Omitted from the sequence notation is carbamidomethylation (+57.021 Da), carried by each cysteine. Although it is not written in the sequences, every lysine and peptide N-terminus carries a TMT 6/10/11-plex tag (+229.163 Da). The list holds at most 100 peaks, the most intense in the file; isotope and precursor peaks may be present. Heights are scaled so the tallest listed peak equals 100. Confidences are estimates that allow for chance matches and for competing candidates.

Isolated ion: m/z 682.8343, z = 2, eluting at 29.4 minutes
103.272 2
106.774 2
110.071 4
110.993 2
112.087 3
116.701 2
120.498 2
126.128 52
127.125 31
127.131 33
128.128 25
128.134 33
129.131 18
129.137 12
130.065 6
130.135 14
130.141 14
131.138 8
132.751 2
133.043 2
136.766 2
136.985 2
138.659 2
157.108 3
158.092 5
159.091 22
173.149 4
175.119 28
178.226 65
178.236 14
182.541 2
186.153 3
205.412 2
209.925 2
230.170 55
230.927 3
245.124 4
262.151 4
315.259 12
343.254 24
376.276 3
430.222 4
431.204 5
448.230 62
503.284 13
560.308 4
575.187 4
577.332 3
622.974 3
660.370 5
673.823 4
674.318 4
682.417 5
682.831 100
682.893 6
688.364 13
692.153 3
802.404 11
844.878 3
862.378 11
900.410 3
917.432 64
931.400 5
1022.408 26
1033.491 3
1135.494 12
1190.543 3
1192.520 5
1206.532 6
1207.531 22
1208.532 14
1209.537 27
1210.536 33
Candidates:
  LCGQNDWSR: very high, 99%
Modified residues: only the fixed ones
Chemical formula: C54[13C]4H90N17[15N]O18S
Theoretical neutral mass: 1363.6506 Da
Matched intensity: 73%
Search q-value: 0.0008
Peak assignments:
682.831	p^2
917.432	b6
448.230	y3
230.170	tag ion
126.128	reporter ion
127.131	reporter ion
128.134	reporter ion
127.125	reporter ion
175.119	y1
1022.408	y8
128.128	reporter ion
343.254	b1
159.091	immonium W
129.131	reporter ion
130.135	reporter ion
130.141	reporter ion
503.284	b2
688.364	b4
129.137	reporter ion
315.259	a1
802.404	b5
862.378	y7
131.138	reporter ion
660.370	a4
431.204	y3-17
158.092	y1-17
560.308	b3
245.124	y2-17
430.222	y3-18
674.318	p-17^2
673.823	p-18^2
262.151	y2
1190.543	b8
900.410	b6-17
112.087	immonium R-17
157.108	y1-18
133.043	immonium C(cam)

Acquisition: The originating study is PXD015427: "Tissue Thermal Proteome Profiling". The sample derives from Rattus norvegicus. The digestion used trypsin. Instrument and fragmentation method: Q Exactive, HCD.